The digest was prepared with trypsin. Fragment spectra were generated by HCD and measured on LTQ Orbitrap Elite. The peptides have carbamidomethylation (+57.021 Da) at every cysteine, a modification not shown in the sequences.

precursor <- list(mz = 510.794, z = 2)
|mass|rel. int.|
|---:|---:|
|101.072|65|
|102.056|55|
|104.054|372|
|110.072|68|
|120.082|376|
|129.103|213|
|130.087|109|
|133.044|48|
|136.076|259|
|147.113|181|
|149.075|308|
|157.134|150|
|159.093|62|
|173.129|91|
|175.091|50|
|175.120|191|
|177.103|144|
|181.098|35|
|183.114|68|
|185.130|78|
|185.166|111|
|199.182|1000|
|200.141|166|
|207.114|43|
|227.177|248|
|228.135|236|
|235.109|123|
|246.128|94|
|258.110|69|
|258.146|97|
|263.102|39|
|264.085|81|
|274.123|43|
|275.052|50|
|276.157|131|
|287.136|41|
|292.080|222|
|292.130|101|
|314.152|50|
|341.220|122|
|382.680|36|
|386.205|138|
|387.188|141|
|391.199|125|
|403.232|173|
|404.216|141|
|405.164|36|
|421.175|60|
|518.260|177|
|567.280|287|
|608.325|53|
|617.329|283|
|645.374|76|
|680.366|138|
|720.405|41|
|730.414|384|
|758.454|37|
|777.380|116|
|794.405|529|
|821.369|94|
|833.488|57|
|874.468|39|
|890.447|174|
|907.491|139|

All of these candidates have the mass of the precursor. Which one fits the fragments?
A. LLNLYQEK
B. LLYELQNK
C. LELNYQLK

Candidate A: LLNLYQEK. Looking at matched b and y ions, we get 10 for A, 5 for B and 3 for C.

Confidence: 0.99
What each peak is: y1 at 147.113, y2 at 276.157, y3 at 404.216, y4 at 567.280, y5 at 680.366, y6 at 794.405, y7 at 907.491, b2 at 227.177, b3 at 341.220, b7 at 874.468, y1-H2O at 129.103, y1-NH3 at 130.087, y2-H2O at 258.146, y3-H2O at 386.205, y3-NH3 at 387.188, y6-NH3 at 777.380, a2 at 199.182, internal LN-CO at 200.141, internal LN at 228.135, internal QE at 258.110, internal YQ at 292.130, internal NLY at 391.199, internal YQE at 421.175, immonium Q at 101.072, immonium E at 102.056, immonium Y at 136.076
Apparently also in the isolation window: MCLVDVER, 2+, precursor 511.25. Ions: y1 at 175.120, b2 at 292.080, y3 at 403.232, b3 at 405.164, y4 at 518.260, y5 at 617.329, y6 at 730.414, y7 at 890.447